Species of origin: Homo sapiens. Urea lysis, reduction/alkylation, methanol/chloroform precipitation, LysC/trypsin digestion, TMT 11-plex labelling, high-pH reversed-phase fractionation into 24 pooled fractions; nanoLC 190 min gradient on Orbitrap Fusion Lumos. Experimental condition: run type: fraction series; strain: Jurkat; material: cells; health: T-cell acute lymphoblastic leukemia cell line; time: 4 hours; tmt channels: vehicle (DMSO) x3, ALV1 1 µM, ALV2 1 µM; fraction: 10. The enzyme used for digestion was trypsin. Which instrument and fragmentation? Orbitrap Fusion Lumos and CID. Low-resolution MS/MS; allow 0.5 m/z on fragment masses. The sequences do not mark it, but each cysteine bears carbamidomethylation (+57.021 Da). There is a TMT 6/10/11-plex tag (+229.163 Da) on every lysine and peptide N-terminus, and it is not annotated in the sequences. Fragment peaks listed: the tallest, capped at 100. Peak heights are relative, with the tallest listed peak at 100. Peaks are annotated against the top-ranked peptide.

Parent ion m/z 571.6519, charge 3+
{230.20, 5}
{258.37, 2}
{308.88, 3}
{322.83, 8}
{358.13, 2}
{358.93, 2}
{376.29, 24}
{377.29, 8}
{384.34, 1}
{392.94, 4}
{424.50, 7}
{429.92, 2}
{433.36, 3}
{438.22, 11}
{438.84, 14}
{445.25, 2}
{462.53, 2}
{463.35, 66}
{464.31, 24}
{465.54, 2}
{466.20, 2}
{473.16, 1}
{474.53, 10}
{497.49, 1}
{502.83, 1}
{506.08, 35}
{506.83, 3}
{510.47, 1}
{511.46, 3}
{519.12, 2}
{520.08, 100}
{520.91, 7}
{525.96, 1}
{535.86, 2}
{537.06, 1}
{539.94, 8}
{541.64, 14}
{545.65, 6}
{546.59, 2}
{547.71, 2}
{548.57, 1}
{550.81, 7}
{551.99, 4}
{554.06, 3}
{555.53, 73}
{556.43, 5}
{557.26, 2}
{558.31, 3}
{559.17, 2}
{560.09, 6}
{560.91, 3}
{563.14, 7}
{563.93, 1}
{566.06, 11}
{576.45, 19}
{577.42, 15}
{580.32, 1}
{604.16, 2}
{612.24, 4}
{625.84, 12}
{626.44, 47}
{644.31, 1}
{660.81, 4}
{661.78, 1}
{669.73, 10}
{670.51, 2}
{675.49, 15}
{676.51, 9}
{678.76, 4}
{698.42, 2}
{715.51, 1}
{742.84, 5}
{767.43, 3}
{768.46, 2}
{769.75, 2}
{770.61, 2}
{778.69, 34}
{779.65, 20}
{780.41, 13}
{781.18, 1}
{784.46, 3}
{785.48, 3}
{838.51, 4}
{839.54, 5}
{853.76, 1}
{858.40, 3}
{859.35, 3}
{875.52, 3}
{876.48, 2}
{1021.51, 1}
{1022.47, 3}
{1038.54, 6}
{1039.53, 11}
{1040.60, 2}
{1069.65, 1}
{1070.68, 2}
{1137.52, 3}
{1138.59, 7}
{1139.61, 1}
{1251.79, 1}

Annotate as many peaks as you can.
b3++ 322.83 | y1 376.29 | y1 iso1 377.29 | b5++ 438.22 | y2 463.35 | y2 iso1 464.31 | b6++ 520.08 | prec-H2O+++ 566.06 | y3 576.45 | b8++ 625.84 | b9++ 669.73 | y4 675.49 | y5 838.51 | b5 875.52 | b5 iso1 876.48 | b6 1038.54 | b7 1137.52

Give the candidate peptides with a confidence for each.
REEACYVLSK [0.99]

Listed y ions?
y1, y2, y3, y4 and y5.

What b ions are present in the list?
b3, b5, b6, b7, b8 and b9.